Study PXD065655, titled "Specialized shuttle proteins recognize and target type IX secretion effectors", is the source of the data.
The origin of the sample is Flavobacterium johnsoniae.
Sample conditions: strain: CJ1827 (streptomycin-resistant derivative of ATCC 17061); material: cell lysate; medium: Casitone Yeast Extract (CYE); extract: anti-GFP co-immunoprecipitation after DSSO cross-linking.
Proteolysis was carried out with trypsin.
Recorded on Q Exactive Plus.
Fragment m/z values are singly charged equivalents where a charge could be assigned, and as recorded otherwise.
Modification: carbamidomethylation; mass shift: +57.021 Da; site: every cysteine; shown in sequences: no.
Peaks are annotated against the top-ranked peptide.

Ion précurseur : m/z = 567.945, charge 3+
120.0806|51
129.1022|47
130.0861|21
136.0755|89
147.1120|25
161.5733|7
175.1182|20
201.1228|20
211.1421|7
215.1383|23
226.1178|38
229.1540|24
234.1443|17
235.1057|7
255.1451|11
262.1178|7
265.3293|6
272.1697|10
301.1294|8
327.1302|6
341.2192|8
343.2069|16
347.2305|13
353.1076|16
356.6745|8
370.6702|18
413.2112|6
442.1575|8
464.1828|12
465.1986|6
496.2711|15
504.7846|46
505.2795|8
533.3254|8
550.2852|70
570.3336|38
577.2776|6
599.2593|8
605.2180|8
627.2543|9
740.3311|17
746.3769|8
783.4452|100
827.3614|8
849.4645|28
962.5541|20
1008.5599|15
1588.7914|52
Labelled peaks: y1 +R at 175.1182; y2 +P at 272.1697; y3 +A at 343.2069; y5 +NL at 570.3336; y8 +GGV at 783.4452; y10 +PQ at 1008.5599; y10++ at 504.7846; y2-NH3 at 255.1451; y10-NH3++ at 496.2711; b5-H2O at 442.1575; b6-H2O at 605.2180; imm(Y) at 136.0755
Proposed peptide: EDGSAYAPQGGVNLAPR
Probability correct: 90%
Mods: none
Theoretical neutral mass: 1700.8118 Da
Matched intensity: 37%
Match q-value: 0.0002
Protein match: DUF6298 domain-containing protein (Fjoh_4090, A5FCG5)
Residues: 890-906
Organism: Flavobacterium johnsoniae
Order taken from the database: E1-A7, P8-Q9, G10-V12, N13-L14